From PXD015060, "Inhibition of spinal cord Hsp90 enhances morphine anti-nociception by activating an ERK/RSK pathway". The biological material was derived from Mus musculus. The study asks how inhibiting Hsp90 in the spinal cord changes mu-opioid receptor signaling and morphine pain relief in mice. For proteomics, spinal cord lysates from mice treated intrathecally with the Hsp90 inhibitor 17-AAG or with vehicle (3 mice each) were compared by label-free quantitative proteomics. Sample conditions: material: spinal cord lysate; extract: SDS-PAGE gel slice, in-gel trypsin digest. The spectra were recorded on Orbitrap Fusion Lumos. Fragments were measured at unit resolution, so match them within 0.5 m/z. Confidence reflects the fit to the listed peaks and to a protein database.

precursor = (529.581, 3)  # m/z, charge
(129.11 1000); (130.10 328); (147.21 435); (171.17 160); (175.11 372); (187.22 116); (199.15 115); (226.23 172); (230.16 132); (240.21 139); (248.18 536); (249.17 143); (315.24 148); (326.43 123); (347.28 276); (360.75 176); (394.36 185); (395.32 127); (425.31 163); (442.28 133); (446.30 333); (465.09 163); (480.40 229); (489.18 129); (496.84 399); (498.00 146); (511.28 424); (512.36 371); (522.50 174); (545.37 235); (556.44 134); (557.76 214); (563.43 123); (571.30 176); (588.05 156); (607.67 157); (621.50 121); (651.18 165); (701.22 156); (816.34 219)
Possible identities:
1. KGEDSS[Phospho]DDKVVVTK, probability 0.50
2. KGEDS[Phospho]SDDKVVVTK, probability 0.45
The site of the modification is ambiguous.
Organism: Mus musculus | Neutral mass: 1585.721 Da
Identified fragments (top candidate): 129.11 = y_1-H2O | 147.21 = y_1 | 230.16 = y_2-H2O | 248.18 = y_2 | 315.24 = b_3 | 347.28 = y_3 | 446.30 = y_4 | 496.84 = precursor-H3PO4^3+ | 522.50 = b_10-H3PO4^2+ | 545.37 = y_5 | 571.30 = b_10^2+ | 588.05 = y_11-H3PO4^2+ | 621.50 = b_12-H3PO4^2+ | 701.22 = y_12^2+ or b_7-H3PO4 | 816.34 = b_8-H3PO4